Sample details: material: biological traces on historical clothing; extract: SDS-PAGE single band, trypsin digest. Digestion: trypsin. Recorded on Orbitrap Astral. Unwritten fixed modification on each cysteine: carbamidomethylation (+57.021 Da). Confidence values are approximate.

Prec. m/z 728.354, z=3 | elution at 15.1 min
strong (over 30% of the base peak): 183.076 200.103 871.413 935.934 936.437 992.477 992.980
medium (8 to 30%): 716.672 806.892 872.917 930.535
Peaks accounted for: 183.076: b2-17, 200.103: b2, 806.892: y13^2, 871.413: y14^2, 930.535: y7, 935.934: y15^2, 936.437: y15^2 13C, 992.477: y16^2, 992.980: y16^2 13C
First choice: AQIEESTSEYDKEKLQER - 0.90
Mods: none | Chemical formula: C91H147N25O37 | Calculated mass: 2182.0390 Da | Intensity explained: 92% | Bonds covered: 5 of 17 | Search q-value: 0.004 | Observed mass: 2182.040 Da